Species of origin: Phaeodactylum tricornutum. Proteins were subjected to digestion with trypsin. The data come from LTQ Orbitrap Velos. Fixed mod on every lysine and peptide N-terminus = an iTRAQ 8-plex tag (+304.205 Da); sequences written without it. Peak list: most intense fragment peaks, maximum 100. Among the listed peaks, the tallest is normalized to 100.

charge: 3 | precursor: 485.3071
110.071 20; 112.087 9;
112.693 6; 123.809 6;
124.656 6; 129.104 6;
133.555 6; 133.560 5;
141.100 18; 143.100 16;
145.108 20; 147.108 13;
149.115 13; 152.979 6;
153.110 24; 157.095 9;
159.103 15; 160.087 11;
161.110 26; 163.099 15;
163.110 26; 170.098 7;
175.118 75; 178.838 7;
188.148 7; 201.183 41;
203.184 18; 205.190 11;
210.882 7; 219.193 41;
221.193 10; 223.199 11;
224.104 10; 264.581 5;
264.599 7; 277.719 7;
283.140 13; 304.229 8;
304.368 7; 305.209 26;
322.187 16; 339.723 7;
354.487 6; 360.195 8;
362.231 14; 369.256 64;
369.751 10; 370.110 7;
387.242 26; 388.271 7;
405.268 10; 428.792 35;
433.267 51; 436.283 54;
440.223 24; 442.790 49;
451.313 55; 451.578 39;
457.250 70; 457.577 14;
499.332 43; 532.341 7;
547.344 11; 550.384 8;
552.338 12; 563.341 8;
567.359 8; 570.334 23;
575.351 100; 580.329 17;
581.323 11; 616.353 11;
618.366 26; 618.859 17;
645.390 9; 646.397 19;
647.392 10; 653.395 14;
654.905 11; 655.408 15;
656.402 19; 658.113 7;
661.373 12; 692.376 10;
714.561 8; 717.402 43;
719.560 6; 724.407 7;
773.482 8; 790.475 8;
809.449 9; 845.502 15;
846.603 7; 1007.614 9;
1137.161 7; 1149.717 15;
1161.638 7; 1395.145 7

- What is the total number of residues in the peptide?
  Length: 7 residues.

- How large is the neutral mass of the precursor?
  (m/z − 1.00728) × 3 = 1452.899 Da.

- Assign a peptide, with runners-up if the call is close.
  KFLPANR
Estimated confidence: good

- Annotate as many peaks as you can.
  175.118 = y1, 360.195 = y3, 457.250 = y4, 570.334 = y5, 717.402 = y6, 369.256 = b1^2+, 442.790 = b2^2+, 499.332 = b3^2+, 440.223 = y4-NH3, 283.140 = internal PAN, 112.087 = immonium R-NH3, 305.209 = tag ion

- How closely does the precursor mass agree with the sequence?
  Taking 485.3082 as the calculated m/z, the error equals -2.2 ppm.